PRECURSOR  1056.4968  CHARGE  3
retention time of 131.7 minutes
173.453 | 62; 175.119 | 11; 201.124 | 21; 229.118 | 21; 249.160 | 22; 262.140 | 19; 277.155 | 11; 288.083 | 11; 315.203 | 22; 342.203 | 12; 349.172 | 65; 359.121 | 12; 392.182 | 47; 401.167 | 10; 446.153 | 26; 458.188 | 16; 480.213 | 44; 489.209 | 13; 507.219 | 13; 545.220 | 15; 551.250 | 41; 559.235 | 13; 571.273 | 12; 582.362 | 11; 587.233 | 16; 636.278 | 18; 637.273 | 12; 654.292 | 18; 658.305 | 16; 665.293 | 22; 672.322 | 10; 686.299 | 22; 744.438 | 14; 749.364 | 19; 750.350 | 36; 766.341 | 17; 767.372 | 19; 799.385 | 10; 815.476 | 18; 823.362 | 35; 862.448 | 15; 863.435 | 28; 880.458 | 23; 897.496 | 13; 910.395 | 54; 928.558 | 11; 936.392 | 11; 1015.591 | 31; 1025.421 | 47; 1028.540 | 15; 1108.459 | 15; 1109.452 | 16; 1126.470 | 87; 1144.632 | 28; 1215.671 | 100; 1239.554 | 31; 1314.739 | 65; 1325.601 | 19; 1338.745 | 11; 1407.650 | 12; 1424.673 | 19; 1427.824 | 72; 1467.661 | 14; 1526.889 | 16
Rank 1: AGYNTFLINSEDVYIDLLTDSGTNAMSDK
Certainty: 99%
Modifications: none
Elemental formula: C137H211N33O51S
Calculated mass: 3166.4652 Da
Precursor mass error: +1.1 ppm
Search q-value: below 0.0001
Protein match: Tyrosine phenol-lyase (tpl, Q8RHM6)
Protein positions: 34-62
Organism: Fusobacterium nucleatum
Precursor neutral mass: 3166.469 Da
Residues whose order the peaks leave open: A1-T5, N9-D12, Y14-I15, D16-L17, D28-K29
Peak identities:
249.160 YI-CO internal
262.140 y2
277.155 YI internal
342.203 IDL internal
349.172 y3
392.182 YID internal
446.153 NSED internal
480.213 y4
489.209 b5-H2O
507.219 b5
551.250 y5
636.278 b6-H2O
654.292 b6
665.293 y6
749.364 b7-H2O
750.350 b7-NH3
766.341 y7
767.372 b7
823.362 y8
862.448 b8-H2O
863.435 b8-NH3
880.458 b8
910.395 y9
1025.421 y10
1108.459 y11-H2O
1109.452 y11-NH3
1126.470 y11
1239.554 y12
1325.601 b12
1407.650 b13-NH3
1424.673 b13
1467.661 y14
Further peaks fit a co-eluting peptide: DLNGDAVLVAESIAAQIEKR, 2+, precursor 1056.57. Ions: y1 175.119, b2 229.118, y6 744.438, y7 815.476, y8 928.558, y9 1015.591, y10 1144.632, y11 1215.671, y12 1314.739, y13 1427.824, y14 1526.889

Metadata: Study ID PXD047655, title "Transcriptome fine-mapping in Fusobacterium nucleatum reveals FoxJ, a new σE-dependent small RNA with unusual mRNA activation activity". Sampled organism(s): Fusobacterium nucleatum subsp. nucleatum ATCC 23726. Sample details: strain: ATCC 23726; material: cells; genome: NZ_CP028109.1. The protein sample was treated with trypsin for digestion. The instrument in this experiment was Orbitrap Fusion; ions were fragmented by HCD.